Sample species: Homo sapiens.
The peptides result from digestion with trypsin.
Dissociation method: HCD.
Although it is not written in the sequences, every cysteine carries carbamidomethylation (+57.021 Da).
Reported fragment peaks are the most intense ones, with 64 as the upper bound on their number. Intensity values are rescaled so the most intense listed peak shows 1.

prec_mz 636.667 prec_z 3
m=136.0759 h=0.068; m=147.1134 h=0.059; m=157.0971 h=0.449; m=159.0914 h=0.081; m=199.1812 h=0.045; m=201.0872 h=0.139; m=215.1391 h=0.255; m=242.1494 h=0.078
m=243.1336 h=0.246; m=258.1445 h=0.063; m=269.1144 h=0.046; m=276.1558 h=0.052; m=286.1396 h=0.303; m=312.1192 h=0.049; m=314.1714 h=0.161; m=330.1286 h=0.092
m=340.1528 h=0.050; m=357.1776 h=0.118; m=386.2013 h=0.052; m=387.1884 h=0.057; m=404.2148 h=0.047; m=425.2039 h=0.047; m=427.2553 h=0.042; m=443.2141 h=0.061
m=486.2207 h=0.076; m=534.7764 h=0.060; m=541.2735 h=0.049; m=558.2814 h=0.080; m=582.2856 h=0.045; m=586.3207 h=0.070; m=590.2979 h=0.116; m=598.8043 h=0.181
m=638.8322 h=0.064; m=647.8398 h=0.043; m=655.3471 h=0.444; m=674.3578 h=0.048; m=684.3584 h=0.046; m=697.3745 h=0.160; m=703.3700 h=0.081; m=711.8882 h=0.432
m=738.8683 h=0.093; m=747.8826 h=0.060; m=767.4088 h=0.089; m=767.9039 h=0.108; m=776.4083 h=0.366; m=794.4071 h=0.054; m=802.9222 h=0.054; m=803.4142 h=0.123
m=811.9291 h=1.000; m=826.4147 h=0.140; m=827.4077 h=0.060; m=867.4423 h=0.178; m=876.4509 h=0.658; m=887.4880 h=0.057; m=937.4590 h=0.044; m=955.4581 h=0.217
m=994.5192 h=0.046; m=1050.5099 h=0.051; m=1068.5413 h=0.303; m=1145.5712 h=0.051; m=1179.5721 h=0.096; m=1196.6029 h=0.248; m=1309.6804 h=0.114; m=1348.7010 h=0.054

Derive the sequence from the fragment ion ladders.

The precursor ion (m/z 636.667, charge 3+) has a neutral mass of 1906.979 Da.

Here is the y series, read from the C-terminus and starting from water plus a proton (19.018):
y1 147.1134: +128.0956 = K
y2 276.1558: +129.0424 = E
y3 404.2148: +128.0590 = Q
y4 541.2735: +137.0587 = H
y5 697.3745: +156.1010 = R
y6 826.4147: +129.0402 = E
y7 955.4581: +129.0434 = E
y8 1068.5413: +113.0832 = L/I
y9 1196.6029: +128.0616 = Q
y10 1309.6804: +113.0775 = L/I
Taking the last y ion from MH+ leaves 598.31 = a stretch of undetermined residues

We read the b series from the N-terminus, starting from a proton (1.007):
b 157.0971: +156.0898 = a gap, perhaps R, or G + V
b 286.1396: +129.0425 = E
b 357.1776: +71.0380 = A
b 486.2207: +129.0431 = E

Given the precursor mass, the b ion at 486.2207 and the y ion at 1309.6804 break bonds that are 113.09 apart: L/I

Combined: [156.0898 Da]EAELLQLEERHQEK. These steps give only the mass of each gap. L = Leu or Ile.

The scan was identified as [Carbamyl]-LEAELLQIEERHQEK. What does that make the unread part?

156.0898 Da is [Carbamyl]-L, whose residues add up to 156.090.
The whole peptide comes to 1906.975 Da, against 1906.979 measured.

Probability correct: 0.99
Fragment matches: y1 = 147.11, y2 = 276.16, y3 = 404.21, y4 = 541.27, y5 = 697.37, y6 = 826.41, y7 = 955.46, y8 = 1068.54, y8++ = 534.78, y9 = 1196.60, y9++ = 598.80, y10 = 1309.68, y10++ = 655.35, y11++ = 711.89, y12++ = 776.41, y13++ = 811.93, y14++ = 876.45, b1 = 157.10, b2 = 286.14, b3 = 357.18, b4 = 486.22, b11++ = 684.36, y3-H2O = 386.20, y3-NH3 = 387.19, y9-NH3 = 1179.57, y11-NH3++ = 703.37, y12-H2O++ = 767.41, y12-NH3++ = 767.90, y13-H2O++ = 802.92, y13-NH3++ = 803.41, y14-H2O++ = 867.44, a2 = 258.14, internal EA = 201.09, internal EL-CO = 215.14, internal LQ = 242.15, internal EL = 243.13, internal EAE-H2O = 312.12, internal AEL = 314.17, internal EAE = 330.13, internal AELL = 427.26, internal EAEL = 443.21